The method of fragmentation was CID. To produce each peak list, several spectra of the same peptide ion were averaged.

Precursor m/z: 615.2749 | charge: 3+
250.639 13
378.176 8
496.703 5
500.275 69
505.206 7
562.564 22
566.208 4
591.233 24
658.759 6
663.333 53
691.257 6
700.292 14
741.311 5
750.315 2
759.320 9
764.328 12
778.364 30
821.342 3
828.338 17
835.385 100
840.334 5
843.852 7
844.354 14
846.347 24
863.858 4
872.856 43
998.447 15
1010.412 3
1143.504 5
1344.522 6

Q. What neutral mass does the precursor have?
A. 1842.803 Da. Working: subtract the proton mass 1.00728 from the m/z, then multiply by 3.

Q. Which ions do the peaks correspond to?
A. 250.639 = y4++; 496.703 = b9-NH3++; 500.275 = y4; 505.206 = b9++; 591.233 = b11++; 663.333 = y5; 700.292 = y12++; 741.311 = b7-H2O; 759.320 = b7; 764.328 = y13++; 778.364 = y6; 828.338 = b8-H2O; 835.385 = y7; 844.354 = y14++; 846.347 = b8; 863.858 = y15-H2O++; 872.856 = y15++; 998.447 = y8; 1344.522 = b12

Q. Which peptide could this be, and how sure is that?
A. VGC(cam)KPC(cam)GSYGDYPVER
Probability correct: 0.99

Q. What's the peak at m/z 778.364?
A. It is y6 at m/z 778.364: the last 6 residues (DYPVER), charge 1+.

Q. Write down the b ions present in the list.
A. b7, b8, b9, b11 and b12.

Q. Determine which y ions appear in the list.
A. y4, y5, y6, y7, y8, y12, y13, y14 and y15.